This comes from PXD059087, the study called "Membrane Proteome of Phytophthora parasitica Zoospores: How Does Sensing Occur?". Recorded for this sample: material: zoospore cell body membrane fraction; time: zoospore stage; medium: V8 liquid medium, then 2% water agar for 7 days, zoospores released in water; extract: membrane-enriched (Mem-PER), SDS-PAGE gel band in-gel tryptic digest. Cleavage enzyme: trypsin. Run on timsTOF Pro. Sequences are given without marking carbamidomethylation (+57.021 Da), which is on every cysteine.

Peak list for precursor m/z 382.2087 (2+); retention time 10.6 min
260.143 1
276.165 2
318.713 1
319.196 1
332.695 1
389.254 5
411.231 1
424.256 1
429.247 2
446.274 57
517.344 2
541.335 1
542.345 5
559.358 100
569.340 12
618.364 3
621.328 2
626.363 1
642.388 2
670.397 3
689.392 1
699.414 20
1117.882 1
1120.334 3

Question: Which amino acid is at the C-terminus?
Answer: Arginine, R.

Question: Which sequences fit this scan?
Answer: GM(+15.99)LGITR (99%)

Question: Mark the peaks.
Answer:
- y2, 276.165
- y3, 389.254
- b5-CH4SO, 424.256
- y4-NH3, 429.247
- y4, 446.274
- y5-H2O, 541.335
- y5, 559.358

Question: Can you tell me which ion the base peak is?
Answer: It is y5 at m/z 559.358: the last 5 residues (LGITR), charge 1+.

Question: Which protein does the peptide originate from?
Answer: Clathrin heavy chain (L915_08423, W2GVQ7), residues 319 to 325; it is shared, with other genes numbering 1.